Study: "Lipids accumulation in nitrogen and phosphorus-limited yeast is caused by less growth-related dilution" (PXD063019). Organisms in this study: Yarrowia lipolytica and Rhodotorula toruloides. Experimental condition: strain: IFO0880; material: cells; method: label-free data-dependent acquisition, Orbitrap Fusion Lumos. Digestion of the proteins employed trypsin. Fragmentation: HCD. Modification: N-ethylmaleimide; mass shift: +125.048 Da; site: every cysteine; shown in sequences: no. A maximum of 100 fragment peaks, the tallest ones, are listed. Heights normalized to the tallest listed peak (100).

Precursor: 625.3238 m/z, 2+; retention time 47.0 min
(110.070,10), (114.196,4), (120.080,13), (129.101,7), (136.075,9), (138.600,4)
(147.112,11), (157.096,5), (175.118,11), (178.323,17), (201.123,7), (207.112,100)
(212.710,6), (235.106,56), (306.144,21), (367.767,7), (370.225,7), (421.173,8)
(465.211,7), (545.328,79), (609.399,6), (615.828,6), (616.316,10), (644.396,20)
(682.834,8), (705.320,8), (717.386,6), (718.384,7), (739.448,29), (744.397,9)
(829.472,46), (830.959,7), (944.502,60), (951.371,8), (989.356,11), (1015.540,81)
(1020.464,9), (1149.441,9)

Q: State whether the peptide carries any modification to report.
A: No.

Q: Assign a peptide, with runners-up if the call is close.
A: SFADGQVPSTLK - 99%

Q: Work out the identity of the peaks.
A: 120.080 immonium F; 129.101 y1-H2O; 147.112 y1; 207.112 a2; 235.106 b2; 306.144 b3; 421.173 b4; 545.328 y5; 616.316 parent-H2O++; 644.396 y6; 705.320 b7; 829.472 y8; 944.502 y9; 1015.540 y10

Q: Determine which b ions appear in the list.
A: b2, b3, b4 and b7.

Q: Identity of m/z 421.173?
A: The peak at m/z 421.173 belongs to b4, i.e. the first 4 residues (SFAD), charge 1+.

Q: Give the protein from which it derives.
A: DUF7729 domain-containing protein (FGENESH: predicted gene_12.157, A0A0K3CSH2, Rhodotorula toruloides), residues 891 to 902; the same sequence is also encoded elsewhere (other genes: 3).

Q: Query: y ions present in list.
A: y1, y5, y6, y8, y9 and y10.